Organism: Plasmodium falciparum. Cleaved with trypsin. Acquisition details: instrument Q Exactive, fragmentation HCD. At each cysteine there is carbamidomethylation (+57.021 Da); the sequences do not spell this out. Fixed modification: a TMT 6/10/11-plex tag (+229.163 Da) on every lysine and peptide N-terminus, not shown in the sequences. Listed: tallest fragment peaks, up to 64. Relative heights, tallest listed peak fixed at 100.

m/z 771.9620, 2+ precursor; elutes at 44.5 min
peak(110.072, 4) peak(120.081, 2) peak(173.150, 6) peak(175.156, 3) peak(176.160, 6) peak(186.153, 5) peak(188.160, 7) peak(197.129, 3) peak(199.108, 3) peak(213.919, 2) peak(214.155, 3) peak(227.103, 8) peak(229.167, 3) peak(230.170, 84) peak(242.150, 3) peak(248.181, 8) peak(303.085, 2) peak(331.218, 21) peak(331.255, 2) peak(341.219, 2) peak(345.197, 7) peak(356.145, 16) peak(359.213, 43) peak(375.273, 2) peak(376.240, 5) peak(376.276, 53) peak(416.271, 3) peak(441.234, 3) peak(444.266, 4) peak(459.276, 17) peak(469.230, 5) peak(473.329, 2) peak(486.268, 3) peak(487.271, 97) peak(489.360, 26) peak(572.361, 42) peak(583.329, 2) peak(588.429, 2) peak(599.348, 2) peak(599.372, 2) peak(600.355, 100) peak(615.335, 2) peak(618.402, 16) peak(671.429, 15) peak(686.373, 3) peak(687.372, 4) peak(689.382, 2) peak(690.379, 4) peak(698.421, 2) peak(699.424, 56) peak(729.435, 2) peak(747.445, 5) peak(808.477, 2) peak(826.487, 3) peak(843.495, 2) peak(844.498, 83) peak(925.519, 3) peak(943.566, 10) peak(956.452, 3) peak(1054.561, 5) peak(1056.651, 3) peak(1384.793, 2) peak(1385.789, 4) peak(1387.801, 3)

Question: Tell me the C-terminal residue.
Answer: Lysine, i.e. K.

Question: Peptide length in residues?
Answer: 9 residues.

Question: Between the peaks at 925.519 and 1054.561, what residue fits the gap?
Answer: The interval measures 129.042 and matches glutamate (E), residue mass 129.043.

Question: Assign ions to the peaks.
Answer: y1 +K at 376.276 | y2 +I at 489.360 | y3 +E at 618.402 | y4 +E at 747.445 | y5 +P at 844.498 | y6 +V at 943.566 | y7 +L at 1056.651 | b1 +E at 359.213 | b2 +Q at 487.271 | b3 +L at 600.355 | b4 +V at 699.424 | b6 +PE at 925.519 | b7 +E at 1054.561 | y4-H2O at 729.435 | y5-H2O at 826.487 | b3-NH3 at 583.329 | a1 at 331.218 | a2 at 459.276 | a3 at 572.361 | a4 at 671.429 | internal VP at 197.129 | internal PE-CO at 199.108 | internal QL-CO at 214.155 | internal PE at 227.103 | internal QL at 242.150 | internal QLV at 341.219 | internal PEE at 356.145 | internal PEEI at 469.230 | tag ion at 230.170

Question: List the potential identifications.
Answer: EQLVPEEIK
Estimated confidence: 0.99

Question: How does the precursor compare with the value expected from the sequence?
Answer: The calculated value is m/z 771.9608, and the resulting error is +1.5 ppm.

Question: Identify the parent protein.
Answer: Erythrocyte membrane-associated giant protein antigen 332 (Q9U459), residues 3631 to 3639.

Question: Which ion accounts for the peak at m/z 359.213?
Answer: The peak at m/z 359.213 comes from b1, that is, the first residue (E), charge 1+.